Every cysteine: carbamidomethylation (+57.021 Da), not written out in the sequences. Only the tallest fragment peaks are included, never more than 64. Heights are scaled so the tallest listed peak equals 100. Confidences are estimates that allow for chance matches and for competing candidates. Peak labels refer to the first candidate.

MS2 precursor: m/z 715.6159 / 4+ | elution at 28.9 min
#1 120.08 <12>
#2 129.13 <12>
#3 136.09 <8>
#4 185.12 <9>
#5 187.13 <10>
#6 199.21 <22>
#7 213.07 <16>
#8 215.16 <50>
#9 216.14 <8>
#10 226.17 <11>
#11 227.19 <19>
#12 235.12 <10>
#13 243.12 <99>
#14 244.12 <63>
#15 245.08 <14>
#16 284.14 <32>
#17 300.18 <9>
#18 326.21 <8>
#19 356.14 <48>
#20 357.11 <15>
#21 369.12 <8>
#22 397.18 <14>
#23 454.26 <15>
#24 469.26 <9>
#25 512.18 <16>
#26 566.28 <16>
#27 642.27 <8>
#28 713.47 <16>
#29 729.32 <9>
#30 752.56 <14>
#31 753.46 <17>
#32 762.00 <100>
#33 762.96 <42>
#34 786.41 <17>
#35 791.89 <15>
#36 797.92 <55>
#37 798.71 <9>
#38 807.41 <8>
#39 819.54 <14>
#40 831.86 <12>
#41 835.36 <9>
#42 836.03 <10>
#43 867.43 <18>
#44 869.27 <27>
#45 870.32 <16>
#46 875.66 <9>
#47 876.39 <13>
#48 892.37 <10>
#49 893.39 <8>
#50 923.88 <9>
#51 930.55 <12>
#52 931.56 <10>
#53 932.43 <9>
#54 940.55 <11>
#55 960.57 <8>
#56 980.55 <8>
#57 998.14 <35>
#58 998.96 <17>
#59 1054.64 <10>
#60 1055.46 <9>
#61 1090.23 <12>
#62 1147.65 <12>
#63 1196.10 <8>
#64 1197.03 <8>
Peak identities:
ion	m/z
y2	244.12
y4	454.26
y6	642.27
y7	729.32
y8	892.37
y13^2	713.47
y14^2	762.00
y15^2	819.54
y16^2	876.39
y17^2	940.55
y18^2	998.14
y19^2	1054.64
y20^2	1090.23
y21^2	1147.65
y22^2	1196.10
y22^3	797.92
b2	243.12
b3	356.14
b4	469.26
b5	566.28
b9	980.55
b14^2	786.41
a2	215.16
b23^3 or y23^3	835.36
imm(Y)	136.09
Best candidate: IEILPDALDELDPHSHTAYSSTPLPK (prob. 0.99)
Mods: none; Elemental formula: C128H199N31O43; Precursor mass error: +0.2 ppm; Explained intensity: 55%; Protein: GST-containing FLYWCH zinc-finger protein (gfzf, Q6NP69); Protein's organism: Drosophila melanogaster

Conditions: Organisms in this study: Drosophila melanogaster and Homo sapiens. The study identifies INTS13 germline variants in families with an oral-facial-digital ciliopathy and tests how they affect Integrator complex assembly. These runs are affinity pull-downs from nuclear extracts of S2 cells expressing tagged wild-type INTS13, the two patient-derived INTS13 variants, or INTS15, compared with control pull-downs, to identify co-purifying Integrator subunits. The sample: strain: S2. The peptides come from proteins digested with trypsin. MS used: Orbitrap Fusion. Fragment tolerance: 0.5 m/z.